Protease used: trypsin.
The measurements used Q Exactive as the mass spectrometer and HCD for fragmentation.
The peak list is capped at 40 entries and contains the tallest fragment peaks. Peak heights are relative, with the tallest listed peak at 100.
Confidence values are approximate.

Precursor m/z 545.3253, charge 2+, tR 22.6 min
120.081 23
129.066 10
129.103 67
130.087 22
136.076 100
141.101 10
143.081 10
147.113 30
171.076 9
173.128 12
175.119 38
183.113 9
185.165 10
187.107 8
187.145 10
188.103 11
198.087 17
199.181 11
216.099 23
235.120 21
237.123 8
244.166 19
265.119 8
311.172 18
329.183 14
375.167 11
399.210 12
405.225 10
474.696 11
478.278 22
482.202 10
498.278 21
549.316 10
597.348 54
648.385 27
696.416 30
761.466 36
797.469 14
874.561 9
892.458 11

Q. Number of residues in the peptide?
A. Its length is 10 residues.

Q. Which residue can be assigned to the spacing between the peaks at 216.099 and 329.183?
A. Observed difference: 113.084. Matching residue: leucine or isoleucine (L/I). Residue mass: 113.084.

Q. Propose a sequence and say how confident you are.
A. NTIIVAPHPK, probability 99%

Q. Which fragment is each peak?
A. {"147.113": "y1", "244.166": "y2", "478.278": "y4", "549.316": "y5", "648.385": "y6", "761.466": "y7", "874.561": "y8", "216.099": "b2", "329.183": "b3", "129.103": "y1-18", "130.087": "y1-17", "198.087": "b2-18", "311.172": "b3-18", "188.103": "a2", "405.225": "int(VAPH)"}

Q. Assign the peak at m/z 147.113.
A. m/z: 147.113 | Ion: y1 | Description: the last residue (K), charge 1+

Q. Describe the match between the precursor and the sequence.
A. +1.7 ppm, based on a calculated m/z of 545.3244.